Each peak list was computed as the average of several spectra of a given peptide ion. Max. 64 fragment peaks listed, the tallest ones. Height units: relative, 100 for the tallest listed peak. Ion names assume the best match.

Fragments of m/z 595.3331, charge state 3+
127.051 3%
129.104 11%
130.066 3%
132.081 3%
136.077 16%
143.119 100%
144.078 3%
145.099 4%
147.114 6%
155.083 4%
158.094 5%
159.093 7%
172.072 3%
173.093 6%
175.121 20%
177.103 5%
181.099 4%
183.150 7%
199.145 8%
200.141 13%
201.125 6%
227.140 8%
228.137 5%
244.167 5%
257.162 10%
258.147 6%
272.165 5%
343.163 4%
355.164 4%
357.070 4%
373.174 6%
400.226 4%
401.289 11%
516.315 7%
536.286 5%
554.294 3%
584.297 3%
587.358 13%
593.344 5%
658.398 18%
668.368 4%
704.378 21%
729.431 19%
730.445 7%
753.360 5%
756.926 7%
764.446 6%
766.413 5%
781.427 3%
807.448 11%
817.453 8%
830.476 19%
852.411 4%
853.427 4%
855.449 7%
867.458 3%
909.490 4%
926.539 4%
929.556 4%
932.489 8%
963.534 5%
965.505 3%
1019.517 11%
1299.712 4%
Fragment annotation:
  175.121 y1+
  401.289 y3+
  516.315 y4+
  587.358 y5+
  658.398 y6+
  729.431 y7+
  830.476 y8+
  929.556 y9+
  1299.712 y12+
  756.926 y14++
  807.448 y15++
  272.165 b2+
  855.449 b7+
  158.094 y1-NH3+
  536.286 y10-H2O++
  143.119 a1+
  244.167 a2+
  145.099 TA-CO internal
  155.083 TA-H2O internal
  173.093 TA internal
  201.125 VT internal
  730.445 y7+ iso1
Matches: {"(+57.02)-LTGRPIC(+57.02)VTAAADILR": "99%"}
PTMs: carbamidomethylation on the N-terminus and carbamidomethylation on C7
Calculated mass: 1782.9774 Da
Explained intensity: 53%
Cleavages seen: 11 of 15
Residues whose order the peaks leave open: G3-R4, P5-C7

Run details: organism=Escherichia coli. Fragmentation used: HCD.